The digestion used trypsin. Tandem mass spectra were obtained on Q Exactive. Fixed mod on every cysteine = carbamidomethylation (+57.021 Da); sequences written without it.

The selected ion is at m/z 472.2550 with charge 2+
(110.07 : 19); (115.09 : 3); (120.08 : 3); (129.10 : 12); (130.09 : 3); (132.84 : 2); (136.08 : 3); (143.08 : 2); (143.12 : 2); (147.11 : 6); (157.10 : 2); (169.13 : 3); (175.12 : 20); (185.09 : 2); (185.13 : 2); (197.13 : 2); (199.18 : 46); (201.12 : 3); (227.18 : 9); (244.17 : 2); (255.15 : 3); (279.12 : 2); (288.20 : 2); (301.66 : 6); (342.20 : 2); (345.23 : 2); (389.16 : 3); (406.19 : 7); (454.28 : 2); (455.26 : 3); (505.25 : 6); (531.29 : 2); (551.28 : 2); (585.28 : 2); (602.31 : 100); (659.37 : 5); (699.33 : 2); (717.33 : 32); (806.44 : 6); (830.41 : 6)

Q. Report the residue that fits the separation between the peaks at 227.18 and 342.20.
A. It works out to 115.02, which fits aspartate (D) (residue mass 115.03).

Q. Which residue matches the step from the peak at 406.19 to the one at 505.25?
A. The two peaks differ by 99.06; this matches valine (V), residue mass 99.07.

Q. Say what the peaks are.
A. 602.31 -> y5 | 199.18 -> a2 | 717.33 -> y6 | 175.12 -> y1 | 227.18 -> b2 | 406.19 -> y3 | 830.41 -> y7 | 301.66 -> y5++ | 505.25 -> y4 | 169.13 -> PV-CO internal | 389.16 -> y3-NH3 | 197.13 -> PV internal | 585.28 -> y5-NH3 | 699.33 -> y6-H2O | 342.20 -> b3

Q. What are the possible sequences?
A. IIDPVCAR
Conf.: near certain

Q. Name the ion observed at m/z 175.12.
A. Peak m/z 175.12 -> y1: the last residue (R), charge 1+.